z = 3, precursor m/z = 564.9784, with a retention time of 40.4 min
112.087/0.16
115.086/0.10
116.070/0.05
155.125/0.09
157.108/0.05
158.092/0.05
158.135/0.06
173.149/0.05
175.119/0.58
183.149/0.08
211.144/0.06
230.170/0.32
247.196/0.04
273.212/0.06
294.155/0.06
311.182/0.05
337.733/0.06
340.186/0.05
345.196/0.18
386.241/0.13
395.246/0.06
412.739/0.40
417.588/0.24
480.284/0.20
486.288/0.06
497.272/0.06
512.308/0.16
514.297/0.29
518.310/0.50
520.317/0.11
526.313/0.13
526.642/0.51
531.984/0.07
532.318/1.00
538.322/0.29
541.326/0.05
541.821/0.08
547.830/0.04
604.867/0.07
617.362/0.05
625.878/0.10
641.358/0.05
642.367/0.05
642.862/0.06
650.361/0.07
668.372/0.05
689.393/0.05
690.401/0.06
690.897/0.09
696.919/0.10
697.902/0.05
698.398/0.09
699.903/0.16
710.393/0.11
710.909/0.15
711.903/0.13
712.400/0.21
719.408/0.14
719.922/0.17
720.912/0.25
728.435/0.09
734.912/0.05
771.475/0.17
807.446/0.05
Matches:
1) (+229.16)-DK(+229.16)S(+79.97)PGRPLER [90%]
Modified residues: a TMT 6/10/11-plex tag on the N-terminus, a TMT 6/10/11-plex tag on K2 and phosphorylation on S3
Formula: C64[13C]8H124N19[15N]2O23P
Precursor error: +0.5 ppm
Backbone bonds with an ion: 4 of 9
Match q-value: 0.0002
Source protein: Citron Rho-interacting kinase (CIT, O14578)
Observed mass: 1691.913 Da
Residues the ladder does not order: K2-S3, P4-R6, P7-E9
Fragment annotation:
mz,ion
532.318,p-H3PO4+++
175.119,y1
412.739,y7++
230.170,tag ion
514.297,y4
345.196,b1
771.475,b3-H3PO4
112.087,imm. R-NH3
710.909,b9-H3PO4++
386.241,b3-H3PO4++
710.393,y6-NH3
625.878,y9-H3PO4++
650.361,int PGRPLE
497.272,y4-NH3
807.446,y7-NH3
340.186,int PLE
158.092,y1-NH3
311.182,int PGR
157.108,y1-H2O
541.326,b6-H3PO4++

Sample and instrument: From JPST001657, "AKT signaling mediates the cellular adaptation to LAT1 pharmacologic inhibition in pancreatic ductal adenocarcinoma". The sample was obtained from Homo sapiens. Digestion of the proteins employed trypsin. MS instrument: Q Exactive.